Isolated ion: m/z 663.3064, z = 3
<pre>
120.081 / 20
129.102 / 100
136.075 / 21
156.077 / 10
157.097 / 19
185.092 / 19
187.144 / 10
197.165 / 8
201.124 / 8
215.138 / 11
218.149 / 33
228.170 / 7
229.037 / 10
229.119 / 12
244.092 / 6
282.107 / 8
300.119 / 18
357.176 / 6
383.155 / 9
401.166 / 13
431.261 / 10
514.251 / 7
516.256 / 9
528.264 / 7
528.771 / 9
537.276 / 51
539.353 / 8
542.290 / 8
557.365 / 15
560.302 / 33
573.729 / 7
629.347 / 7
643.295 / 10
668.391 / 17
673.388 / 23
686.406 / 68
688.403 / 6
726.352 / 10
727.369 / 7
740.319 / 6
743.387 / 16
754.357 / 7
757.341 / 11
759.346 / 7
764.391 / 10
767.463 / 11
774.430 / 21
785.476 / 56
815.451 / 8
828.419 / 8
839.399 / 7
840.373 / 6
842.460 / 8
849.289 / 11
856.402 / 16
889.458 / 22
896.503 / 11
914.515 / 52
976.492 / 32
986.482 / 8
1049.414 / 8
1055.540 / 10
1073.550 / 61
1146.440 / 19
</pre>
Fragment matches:
| m/z | ion |
|---|---|
| 849.289 | y7 |
| 1049.414 | y9 |
| 1146.440 | y10 |
| 573.729 | y10²⁺ |
| 516.256 | b4 |
| 629.347 | b5 |
| 743.387 | b6 |
| 842.460 | b7 |
| 120.081 | b2-H2O²⁺ |
| 726.352 | b6-NH3 |
Ranking:
  KQC(+57.02)VINVPSLC(+57.02)GMDHTE, 0.90
Modified residues: carbamidomethylation on C3 and carbamidomethylation on C11; Intensity explained: 11%; Protein match: Protein kinase C alpha type (PRKCA, P17252); Precursor neutral mass: 1986.897 Da; Order not fixed by the main ion series: K1-V4, S9-L10, C11-E17
Apparently also in the isolation window: KTITLEVEPSDTIENVKA/3 at m/z 663.02, with y2 218.149, y4 431.261, b5 557.365, y5 560.302, y6 673.388, b6 686.406, b7 785.476, y8 889.458, b8 914.515, y9 976.492, y10 1073.550

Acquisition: Species sampled: Homo sapiens. The sample: material: frontal cortex; clinical group: Alzheimer's disease. The digestion used Lys-N. Fragment spectra were generated by HCD and measured on Orbitrap Eclipse.